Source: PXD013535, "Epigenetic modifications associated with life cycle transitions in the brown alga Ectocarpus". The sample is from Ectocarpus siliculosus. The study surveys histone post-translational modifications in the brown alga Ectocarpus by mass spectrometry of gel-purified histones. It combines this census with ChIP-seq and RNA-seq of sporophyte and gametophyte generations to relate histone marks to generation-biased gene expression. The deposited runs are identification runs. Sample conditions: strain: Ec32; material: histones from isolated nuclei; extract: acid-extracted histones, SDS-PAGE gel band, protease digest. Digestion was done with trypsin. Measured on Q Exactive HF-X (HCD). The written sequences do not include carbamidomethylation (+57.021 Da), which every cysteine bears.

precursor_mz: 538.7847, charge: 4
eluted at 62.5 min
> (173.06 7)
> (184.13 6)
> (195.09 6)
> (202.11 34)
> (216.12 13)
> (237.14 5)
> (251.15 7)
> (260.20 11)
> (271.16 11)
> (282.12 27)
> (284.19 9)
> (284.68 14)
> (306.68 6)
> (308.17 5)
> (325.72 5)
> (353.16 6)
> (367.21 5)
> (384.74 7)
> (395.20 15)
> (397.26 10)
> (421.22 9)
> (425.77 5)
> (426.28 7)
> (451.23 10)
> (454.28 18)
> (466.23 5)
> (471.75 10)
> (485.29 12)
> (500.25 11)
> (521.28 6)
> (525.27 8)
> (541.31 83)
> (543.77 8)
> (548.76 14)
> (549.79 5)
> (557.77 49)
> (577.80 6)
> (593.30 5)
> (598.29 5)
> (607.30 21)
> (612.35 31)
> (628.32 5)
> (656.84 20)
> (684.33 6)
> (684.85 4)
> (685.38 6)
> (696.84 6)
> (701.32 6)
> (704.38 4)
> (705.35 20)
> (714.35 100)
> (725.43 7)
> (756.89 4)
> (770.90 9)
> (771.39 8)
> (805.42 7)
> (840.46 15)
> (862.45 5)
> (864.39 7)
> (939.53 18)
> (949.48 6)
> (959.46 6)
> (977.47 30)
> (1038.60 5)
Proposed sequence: DGTGVRDYIHVVDLASGHLK
Reliability: 0.99
Next best: nothing close
Mods: none; Elemental formula: C94H150N28O30; Precursor mass error: +1.1 ppm; Intensity explained: 70%; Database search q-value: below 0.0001; Protein match: UDP-glucose 4-epimerase (Esi_0132_0038, D8LEL5); Protein positions: 169-188; Species: Ectocarpus siliculosus; Precursor neutral mass: 2151.110 Da; Residues the ladder does not order: D1-G2, T3-D7, L19-K20
Fragment ions:
> (173.06 7) = b2
> (184.13 6) = n/a
> (195.09 6) = int GH
> (202.11 34) = n/a
> (216.12 13) = n/a
> (237.14 5) = int HV
> (251.15 7) = int IH
> (260.20 11) = y2
> (271.16 11) = y5^2+
> (282.12 27) = int SGH
> (284.19 9) = n/a
> (284.68 14) = n/a
> (306.68 6) = y6^2+
> (308.17 5) = int GHL
> (325.72 5) = n/a
> (353.16 6) = int ASGH
> (367.21 5) = n/a
> (384.74 7) = n/a
> (395.20 15) = int SGHL
> (397.26 10) = y3
> (421.22 9) = n/a
> (425.77 5) = n/a
> (426.28 7) = n/a
> (451.23 10) = int HVVD
> (454.28 18) = y4
> (466.23 5) = n/a
> (471.75 10) = n/a
> (485.29 12) = n/a
> (500.25 11) = n/a
> (521.28 6) = n/a
> (525.27 8) = n/a
> (541.31 83) = y5
> (543.77 8) = n/a
> (548.76 14) = b10-H2O^2+
> (549.79 5) = n/a
> (557.77 49) = b10^2+
> (577.80 6) = n/a
> (593.30 5) = n/a
> (598.29 5) = b11-H2O^2+
> (607.30 21) = b11^2+
> (612.35 31) = y6
> (628.32 5) = n/a
> (656.84 20) = b12^2+
> (684.33 6) = n/a
> (684.85 4) = n/a
> (685.38 6) = n/a
> (696.84 6) = n/a
> (701.32 6) = b7
> (704.38 4) = n/a
> (705.35 20) = b13-H2O^2+
> (714.35 100) = b13^2+
> (725.43 7) = y7
> (756.89 4) = n/a
> (770.90 9) = b14^2+
> (771.39 8) = n/a
> (805.42 7) = n/a
> (840.46 15) = y8
> (862.45 5) = n/a
> (864.39 7) = b8
> (939.53 18) = y9
> (949.48 6) = n/a
> (959.46 6) = b9-H2O
> (977.47 30) = b9
> (1038.60 5) = y10